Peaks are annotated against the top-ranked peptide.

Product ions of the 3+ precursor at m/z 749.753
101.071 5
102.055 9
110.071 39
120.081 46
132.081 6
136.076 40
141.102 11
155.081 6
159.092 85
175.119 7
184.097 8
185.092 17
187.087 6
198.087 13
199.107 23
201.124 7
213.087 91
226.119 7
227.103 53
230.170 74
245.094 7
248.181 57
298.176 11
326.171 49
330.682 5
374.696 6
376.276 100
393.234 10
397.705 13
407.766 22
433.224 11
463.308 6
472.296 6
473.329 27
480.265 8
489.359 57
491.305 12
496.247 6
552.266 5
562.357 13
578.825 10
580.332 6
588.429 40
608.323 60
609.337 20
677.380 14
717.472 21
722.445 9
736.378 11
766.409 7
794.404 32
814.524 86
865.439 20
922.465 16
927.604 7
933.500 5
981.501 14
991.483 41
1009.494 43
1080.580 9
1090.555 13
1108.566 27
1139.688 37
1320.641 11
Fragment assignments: 101.071 is immonium Q | 102.055 is immonium E | 136.076 is immonium Y | 159.092 is immonium W | 185.092 is int(PD-CO) | 199.107 is int(PE-CO) | 213.087 is int(PD) | 227.103 is int(PE) | 230.170 is whole tag | 326.171 is int(PDL) | 376.276 is y(1) | 393.234 is b(1) | 407.766 is y(5) 2+ | 480.265 is b(2) | 489.359 is y(2) | 552.266 is int(PDLPE) | 580.332 is a(3) | 588.429 is y(3) | 608.323 is b(3) | 717.472 is y(4) | 766.409 is a(4) | 794.404 is b(4) | 814.524 is y(5) | 865.439 is b(5) | 922.465 is b(6) | 927.604 is y(6) | 981.501 is a(7) | 991.483 is b(7)-H2O | 1009.494 is b(7) | 1090.555 is b(8)-H2O | 1108.566 is b(8) | 1139.688 is y(8) | 1320.641 is b(10)
Best hit: (tmt)-YSQWAGSVPDLPEVIK(tmt)
Confidence: almost certain, 99%
Could also be: nothing close
Modifications: a TMT 6/10/11-plex tag on the N-terminus and a TMT 6/10/11-plex tag on K16
Monoisotopic mass: 2246.2353 Da
Intensity explained: 73%
Cleavages seen: 14 of 15
Protein: Complement component C7 (C7, Q29RQ1)
Position in protein: 403-418
Species: Bos taurus
Order taken from the database: P9-D10

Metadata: Species sampled: Bos taurus. The digestion used trypsin. The mass spectrometer used for acquisition was Q Exactive.